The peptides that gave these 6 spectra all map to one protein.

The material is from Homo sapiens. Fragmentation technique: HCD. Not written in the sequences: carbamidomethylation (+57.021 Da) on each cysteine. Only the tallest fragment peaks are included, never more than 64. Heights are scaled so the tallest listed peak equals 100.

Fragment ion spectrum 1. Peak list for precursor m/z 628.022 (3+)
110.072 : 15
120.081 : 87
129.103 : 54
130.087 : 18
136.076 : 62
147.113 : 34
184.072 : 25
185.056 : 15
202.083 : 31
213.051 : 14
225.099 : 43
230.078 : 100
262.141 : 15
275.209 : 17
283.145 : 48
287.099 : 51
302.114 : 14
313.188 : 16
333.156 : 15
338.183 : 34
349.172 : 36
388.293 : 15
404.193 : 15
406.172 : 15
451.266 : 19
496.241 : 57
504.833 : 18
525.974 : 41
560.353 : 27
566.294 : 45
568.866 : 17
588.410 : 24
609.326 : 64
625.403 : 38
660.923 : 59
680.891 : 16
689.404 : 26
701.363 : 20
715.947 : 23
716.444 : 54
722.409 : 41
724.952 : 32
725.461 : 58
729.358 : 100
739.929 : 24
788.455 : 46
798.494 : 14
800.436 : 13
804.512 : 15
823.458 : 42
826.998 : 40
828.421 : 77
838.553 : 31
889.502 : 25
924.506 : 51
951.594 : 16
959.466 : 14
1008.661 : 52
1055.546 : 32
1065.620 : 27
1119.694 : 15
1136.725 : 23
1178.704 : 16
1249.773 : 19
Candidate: NDGFQALQGIIHSILKK [0.99]
Matched peaks:
imm. H: 110.072
imm. F: 120.081
y1-H2O: 129.103
y1-NH3: 130.087
y1: 147.113
a2: 202.083
b2-NH3: 213.051
internal HS: 225.099
b2: 230.078
y2: 275.209
b3: 287.099
internal QAL: 313.188
internal GFQ: 333.156
internal IHS: 338.183
y3: 388.293
internal GFQA: 404.193
internal IIHS: 451.266
y9^2+: 504.833
y10-NH3^2+: 560.353
y10^2+: 568.866
y5: 588.410
y11^2+: 625.403
y12^2+: 660.923
y13-H2O^2+: 715.947
y13-NH3^2+: 716.444
y13^2+: 724.952
y14^2+: 798.494
y15^2+: 826.998
y7: 838.553
y9: 1008.661
y10-NH3: 1119.694
y10: 1136.725

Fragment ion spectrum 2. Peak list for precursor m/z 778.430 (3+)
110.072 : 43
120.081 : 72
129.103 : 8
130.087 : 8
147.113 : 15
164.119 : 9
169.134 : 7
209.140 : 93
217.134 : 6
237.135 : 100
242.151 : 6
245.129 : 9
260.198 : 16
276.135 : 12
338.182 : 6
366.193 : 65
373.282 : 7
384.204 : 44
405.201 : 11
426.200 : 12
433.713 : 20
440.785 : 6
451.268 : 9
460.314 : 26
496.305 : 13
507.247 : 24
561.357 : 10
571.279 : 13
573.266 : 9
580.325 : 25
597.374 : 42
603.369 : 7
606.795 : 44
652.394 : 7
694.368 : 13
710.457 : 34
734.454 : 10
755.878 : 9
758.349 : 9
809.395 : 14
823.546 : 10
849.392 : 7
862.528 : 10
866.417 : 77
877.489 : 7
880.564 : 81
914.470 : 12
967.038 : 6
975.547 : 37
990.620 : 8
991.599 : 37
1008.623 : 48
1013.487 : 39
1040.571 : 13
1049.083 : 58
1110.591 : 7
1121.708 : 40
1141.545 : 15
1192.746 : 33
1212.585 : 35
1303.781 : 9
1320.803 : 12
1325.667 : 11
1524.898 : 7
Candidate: HVFPVNDGFQALQGIIHSILK [0.99]
Matched peaks:
imm. H: 110.072
imm. F: 120.081
y1-H2O: 129.103
y1-NH3: 130.087
y1: 147.113
a2: 209.140
internal FP-CO: 217.134
b2: 237.135
internal LQ: 242.151
internal FP: 245.129
y2: 260.198
internal FQ: 276.135
internal IHS: 338.182
b3-H2O: 366.193
y3: 373.282
b3: 384.204
b7^2+: 405.201
internal PVND: 426.200
b8^2+: 433.713
y8^2+: 440.785
internal IIHS: 451.268
y4: 460.314
y9-NH3^2+: 496.305
b9^2+: 507.247
y10^2+: 561.357
b10^2+: 571.279
b5: 580.325
y5: 597.374
b11^2+: 606.795
y12-NH3^2+: 652.394
b6: 694.368
y6: 710.457
b14^2+: 755.878
b7: 809.395
y7: 823.546
b8-NH3: 849.392
b8: 866.417
y16^2+: 877.489
y8: 880.564
y18-NH3^2+: 967.038
y18^2+: 975.547
y9-H2O: 990.620
y9-NH3: 991.599
y9: 1008.623
b9: 1013.487
y19-NH3^2+: 1040.571
y19^2+: 1049.083
y10: 1121.708
b10: 1141.545
y11: 1192.746
b11: 1212.585
y12-NH3: 1303.781
y12: 1320.803
b12: 1325.667
y14: 1524.898

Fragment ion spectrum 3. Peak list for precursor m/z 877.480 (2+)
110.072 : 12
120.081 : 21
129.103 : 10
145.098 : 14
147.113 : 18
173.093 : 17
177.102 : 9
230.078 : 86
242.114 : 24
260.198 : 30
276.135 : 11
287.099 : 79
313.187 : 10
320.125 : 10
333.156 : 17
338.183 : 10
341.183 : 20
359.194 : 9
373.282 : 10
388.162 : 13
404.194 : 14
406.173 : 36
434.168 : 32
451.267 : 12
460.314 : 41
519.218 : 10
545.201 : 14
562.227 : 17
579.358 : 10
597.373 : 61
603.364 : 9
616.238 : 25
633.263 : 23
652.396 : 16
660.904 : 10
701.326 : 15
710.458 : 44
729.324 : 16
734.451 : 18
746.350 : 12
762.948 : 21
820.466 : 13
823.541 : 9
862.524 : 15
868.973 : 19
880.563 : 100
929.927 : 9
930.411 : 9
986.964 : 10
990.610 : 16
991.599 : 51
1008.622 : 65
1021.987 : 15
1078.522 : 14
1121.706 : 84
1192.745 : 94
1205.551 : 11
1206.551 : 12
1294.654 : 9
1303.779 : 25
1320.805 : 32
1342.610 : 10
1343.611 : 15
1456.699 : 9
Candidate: NDGFQALQGIIHSILK [0.99]
Matched peaks:
imm. H: 110.072
imm. F: 120.081
y1-H2O: 129.103
y1: 147.113
b2: 230.078
y2: 260.198
internal FQ: 276.135
b3: 287.099
internal QAL: 313.187
internal DGF: 320.125
internal GFQ: 333.156
internal IHS: 338.183
y3: 373.282
internal GFQA: 404.194
a4: 406.173
b4: 434.168
internal IIHS: 451.267
y4: 460.314
b5-NH3: 545.201
b5: 562.227
y5-H2O: 579.358
y5: 597.373
b6-NH3: 616.238
b6: 633.263
y12-NH3^2+: 652.396
y12^2+: 660.904
y6: 710.458
b7-NH3: 729.324
b7: 746.350
y14^2+: 762.948
y15^2+: 820.466
y7: 823.541
prec-NH3^2+: 868.973
y8: 880.563
y9-H2O: 990.610
y9-NH3: 991.599
y9: 1008.622
y10: 1121.706
y11: 1192.745
b12: 1294.654
y12-NH3: 1303.779
y12: 1320.805
Likely co-fragmented peptide: TASVIIALTDGELHEDLFFYSER [z=3] - b2 173.093, b4 359.194, y5 701.326, y9 1205.551, y10 1342.610

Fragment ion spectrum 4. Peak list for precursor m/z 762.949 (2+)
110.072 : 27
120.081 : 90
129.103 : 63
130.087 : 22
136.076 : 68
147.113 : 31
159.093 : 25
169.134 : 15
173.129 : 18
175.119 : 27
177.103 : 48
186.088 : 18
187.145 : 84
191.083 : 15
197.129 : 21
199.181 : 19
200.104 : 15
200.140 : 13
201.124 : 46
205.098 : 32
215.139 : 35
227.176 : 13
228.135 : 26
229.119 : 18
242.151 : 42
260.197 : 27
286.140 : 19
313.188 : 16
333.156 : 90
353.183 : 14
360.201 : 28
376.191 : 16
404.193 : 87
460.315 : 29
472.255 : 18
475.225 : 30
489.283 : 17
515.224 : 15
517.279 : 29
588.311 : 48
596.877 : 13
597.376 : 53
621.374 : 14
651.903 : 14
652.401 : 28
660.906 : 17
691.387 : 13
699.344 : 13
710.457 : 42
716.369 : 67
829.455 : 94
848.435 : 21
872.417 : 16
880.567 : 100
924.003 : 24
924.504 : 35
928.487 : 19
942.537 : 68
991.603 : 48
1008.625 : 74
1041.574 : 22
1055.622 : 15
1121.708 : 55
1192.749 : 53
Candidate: GFQALQGIIHSILK [0.99]
Matched peaks:
imm. H: 110.072
imm. F: 120.081
y1-H2O: 129.103
y1-NH3: 130.087
y1: 147.113
internal SI-CO: 173.129
a2: 177.103
internal QG: 186.088
internal II-CO: 199.181
internal QA: 200.104
internal SI: 201.124
b2: 205.098
internal II: 227.176
internal LQ: 242.151
y2: 260.197
internal QAL: 313.188
b3: 333.156
b4: 404.193
y4: 460.315
a5: 489.283
b5: 517.279
y11^2+: 596.877
y5: 597.376
y12-H2O^2+: 651.903
y12^2+: 660.906
y6: 710.457
y8: 880.567
y9-NH3: 991.603
y9: 1008.625
y10: 1121.708
y11: 1192.749

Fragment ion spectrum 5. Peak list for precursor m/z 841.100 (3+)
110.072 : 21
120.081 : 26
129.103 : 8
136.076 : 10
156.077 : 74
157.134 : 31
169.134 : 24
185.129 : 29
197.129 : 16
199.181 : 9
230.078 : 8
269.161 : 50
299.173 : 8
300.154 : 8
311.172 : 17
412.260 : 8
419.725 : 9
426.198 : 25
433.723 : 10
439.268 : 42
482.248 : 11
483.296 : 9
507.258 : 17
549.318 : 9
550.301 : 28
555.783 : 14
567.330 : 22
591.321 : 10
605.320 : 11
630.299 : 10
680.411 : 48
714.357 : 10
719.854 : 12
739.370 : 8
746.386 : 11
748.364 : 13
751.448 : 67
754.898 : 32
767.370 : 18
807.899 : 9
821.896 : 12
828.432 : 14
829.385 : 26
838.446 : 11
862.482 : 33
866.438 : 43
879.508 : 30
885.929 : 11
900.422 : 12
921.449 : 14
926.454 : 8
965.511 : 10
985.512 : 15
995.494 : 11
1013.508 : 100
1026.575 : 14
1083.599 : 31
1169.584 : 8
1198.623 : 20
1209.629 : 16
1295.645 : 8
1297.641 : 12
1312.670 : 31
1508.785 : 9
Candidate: IADSKDHVFPVNDGFQALQGIIH [0.99]
Matched peaks:
imm. H: 110.072
imm. F: 120.081
y1: 156.077
a2: 157.134
internal PV-CO: 169.134
b2: 185.129
internal PV: 197.129
internal ND: 230.078
y2: 269.161
internal LQG: 299.173
b3: 300.154
internal PVN: 311.172
internal LQGI: 412.260
internal PVND: 426.198
b8^2+: 433.723
y4: 439.268
b9^2+: 507.258
y5-NH3: 550.301
b10^2+: 555.783
y5: 567.330
b11^2+: 605.320
y6: 680.411
b13^2+: 719.854
y14-NH3^2+: 746.386
b14^2+: 748.364
y7: 751.448
y14^2+: 754.898
b7: 767.370
b15^2+: 821.896
y15^2+: 828.432
a8: 838.446
y8-NH3: 862.482
b8: 866.438
y8: 879.508
b16^2+: 885.929
b17^2+: 921.449
a9: 985.512
b9-H2O: 995.494
b9: 1013.508
y9: 1026.575
y10: 1083.599
y11: 1198.623
b11: 1209.629
y12-NH3: 1295.645
y12: 1312.670
y14: 1508.785

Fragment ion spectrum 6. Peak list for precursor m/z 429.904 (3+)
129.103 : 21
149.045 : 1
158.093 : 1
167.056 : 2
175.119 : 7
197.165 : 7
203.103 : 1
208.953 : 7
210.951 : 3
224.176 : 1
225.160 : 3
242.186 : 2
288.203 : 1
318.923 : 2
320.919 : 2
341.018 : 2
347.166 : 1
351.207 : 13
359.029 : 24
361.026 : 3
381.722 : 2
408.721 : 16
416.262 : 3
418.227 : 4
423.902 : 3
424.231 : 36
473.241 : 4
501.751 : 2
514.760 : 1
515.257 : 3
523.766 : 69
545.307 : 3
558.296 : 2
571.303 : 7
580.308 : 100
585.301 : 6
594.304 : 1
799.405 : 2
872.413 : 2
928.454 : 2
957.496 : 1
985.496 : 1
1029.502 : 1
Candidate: KLTEDREQIR [0.99]
Matched peaks:
y1-NH3: 158.093
y1: 175.119
b2-H2O: 224.176
b2-NH3: 225.160
b2: 242.186
y2: 288.203
y5^2+: 351.207
y6^2+: 408.721
y3: 416.262
prec-H2O^3+: 423.902
prec-NH3^3+: 424.231
y7^2+: 473.241
y8-H2O^2+: 514.760
y8-NH3^2+: 515.257
y8^2+: 523.766
y4: 545.307
y9-H2O^2+: 571.303
y9^2+: 580.308
y6-NH3: 799.405
y7-NH3: 928.454
y8-NH3: 1029.502

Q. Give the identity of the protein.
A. Anthrax toxin receptor 1 (ANTXR1, Q9H6X2).

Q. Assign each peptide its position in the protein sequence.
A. KLTEDREQIR (94-103), IADSKDHVFPVNDGFQALQGIIH (191-213), HVFPVNDGFQALQGIIHSILK (197-217), NDGFQALQGIIHSILK (202-217), NDGFQALQGIIHSILKK (202-218), GFQALQGIIHSILK (204-217).

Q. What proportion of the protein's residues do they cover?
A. 38 of 564 residues; coverage 7%.